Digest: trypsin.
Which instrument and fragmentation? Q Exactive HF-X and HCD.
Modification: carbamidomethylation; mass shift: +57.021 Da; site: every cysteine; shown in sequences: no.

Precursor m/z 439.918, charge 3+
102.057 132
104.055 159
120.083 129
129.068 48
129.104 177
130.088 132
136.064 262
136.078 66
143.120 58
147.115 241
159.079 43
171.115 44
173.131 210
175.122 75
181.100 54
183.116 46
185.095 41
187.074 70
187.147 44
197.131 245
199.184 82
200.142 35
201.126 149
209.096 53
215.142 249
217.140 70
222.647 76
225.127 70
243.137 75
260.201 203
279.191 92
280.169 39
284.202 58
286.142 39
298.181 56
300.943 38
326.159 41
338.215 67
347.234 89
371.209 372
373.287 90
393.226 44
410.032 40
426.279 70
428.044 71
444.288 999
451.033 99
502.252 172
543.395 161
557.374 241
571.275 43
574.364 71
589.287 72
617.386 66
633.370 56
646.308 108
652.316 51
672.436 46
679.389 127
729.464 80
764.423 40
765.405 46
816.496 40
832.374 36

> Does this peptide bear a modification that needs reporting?
No reportable modification.

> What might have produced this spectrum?
RVDMSGEGIILK
ID confidence: secure, 99%

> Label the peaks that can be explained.
102.057 [imm. E] | 104.055 [imm. M] | 120.083 [b2-17^2] | 129.104 [y1-18] | 130.088 [y1-17] | 147.115 [y1] | 187.147 [y3^2] | 260.201 [y2] | 284.202 [GII internal] | 286.142 [b5-18^2] | 371.209 [b3] | 373.287 [y3] | 502.252 [b4] | 543.395 [y5] | 571.275 [b5-18] | 589.287 [b5] | 646.308 [b6] | 672.436 [y6] | 729.464 [y7] | 816.496 [y8] | 832.374 [b8]

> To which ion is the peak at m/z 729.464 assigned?
The peak at m/z 729.464 is y7: the last 7 residues (GEGIILK), charge 1+.